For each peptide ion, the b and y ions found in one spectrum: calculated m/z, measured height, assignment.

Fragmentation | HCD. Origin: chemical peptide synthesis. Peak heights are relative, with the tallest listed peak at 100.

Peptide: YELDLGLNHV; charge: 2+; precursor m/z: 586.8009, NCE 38
293.113   100% "b2"
255.145   94% "y2"
539.294   42% "y5"
369.188   39% "y3"
652.378   31% "y6"
767.405   26% "y7"
880.489   22% "y8"
482.272   9% "y4"
1009.531   5% "y9"
406.197   4% "b3"
118.086   3% "y1"

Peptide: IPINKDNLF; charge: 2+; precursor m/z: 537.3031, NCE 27
480.761   100% "y8^2"
960.515   20% "y8"
863.462   17% "y7"
750.378   15% "y6"
211.144   10% "b2"
795.436   10% "b7"
166.086   9% "y1"
398.222   7% "b7^2"
454.764   5% "b8^2"
908.520   4% "b8"
279.170   2% "y2"
324.228   2% "b3"
432.235   2% "y7^2"
636.335   2% "y5"

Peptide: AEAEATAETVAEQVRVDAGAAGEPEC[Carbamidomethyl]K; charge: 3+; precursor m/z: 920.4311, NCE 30
201.087   100% "b2"
533.239   99% "y4"
1144.545   99% "y22^2"
1094.021   91% "y21^2"
1058.502   77% "y20^2"
1180.063   66% "y23^2"
272.124   65% "b3"
893.923   58% "y17^2"
993.981   55% "y19^2"
943.457   45% "y18^2"
307.143   36% "y2"
989.436   25% "y10"
401.167   22% "b4"
1280.103   22% "y25^2"
719.303   20% "y6"
1244.585   16% "y24^2"
147.113   15% "y1"
790.340   13% "y7"
472.204   9% "b5"
729.854   9% "y14^2"
573.251   8% "b6"
793.883   8% "y15^2"
1049.506   8% "b22^2"
680.320   7% "y13^2"
918.399   7% "y9"
267.123   4% "y4^2"

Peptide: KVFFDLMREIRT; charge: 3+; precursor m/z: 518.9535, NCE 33
664.345   100% "y10^2"
713.879   64% "y11^2"
519.284   26% "b8^2"
459.763   17% "y7^2"
590.811   10% "y9^2"
389.251   7% "y3"
518.293   6% "y4"
120.066   4% "y1"
517.277   4% "y8^2"
228.171   2% "b2"
637.334   2% "b5"

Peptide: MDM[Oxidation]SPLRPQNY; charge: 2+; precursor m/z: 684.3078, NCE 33
887.473   100% "y7"
974.505   47% "y8"
847.380   22% "b7"
521.235   21% "y4"
394.110   20% "b3"
677.337   17% "y5"
247.075   16% "b2"
182.081   9% "y1"
790.421   7% "y6"
296.124   6% "y2"
481.142   5% "b4"
1072.491   5% "b9"
1121.541   5% "y9"
444.240   4% "y7^2"
1236.568   3% "y10"
424.194   2% "b7^2"
593.771   2% "b10^2"
536.749   1% "b9^2"
578.195   1% "b5"
691.279   1% "b6"
1186.534   1% "b10"

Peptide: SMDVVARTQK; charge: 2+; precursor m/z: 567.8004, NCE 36
916.521   100% "y8"
702.426   98% "y6"
334.107   93% "b3"
603.357   61% "y5"
801.494   45% "y7"
219.080   36% "b2"
147.113   12% "y1"
433.175   11% "b4"
532.320   10% "y4"
458.764   8% "y8^2"
401.251   7% "y7^2"
376.219   6% "y3"
759.382   6% "b7"
524.284   5% "y9^2"
351.716   3% "y6^2"
275.171   2% "y2"
988.488   2% "b9"

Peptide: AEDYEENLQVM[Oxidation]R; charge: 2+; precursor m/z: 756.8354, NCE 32
316.114   100% "b3"
201.087   62% "b2"
549.281   49% "y4"
905.451   48% "y7"
1034.494   38% "y8"
421.223   37% "y3"
776.408   37% "y6"
322.154   31% "y2"
662.365   24% "y5"
175.119   23% "y1"
1312.584   17% "y10"
1197.557   13% "y9"
479.177   9% "b4"
608.220   8% "b5"
964.389   5% "b8"
737.262   4% "b6"
851.305   3% "b7"

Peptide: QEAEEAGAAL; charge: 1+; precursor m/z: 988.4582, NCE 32
329.146   100% "b3"
258.108   86% "b2"
458.188   60% "b4"
587.231   31% "b5"
658.268   22% "b6"
786.326   22% "b8"
715.289   18% "b7"
203.139   12% "y2"
857.364   11% "b9"

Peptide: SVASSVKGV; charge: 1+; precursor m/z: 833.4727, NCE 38
187.108   100% "b2"
303.203   87% "y3"
258.145   71% "b3"
345.177   16% "b4"
716.394   8% "b8"
402.271   7% "y4"
432.209   7% "b5"
489.303   4% "y5"
576.335   4% "y6"
647.372   3% "y7"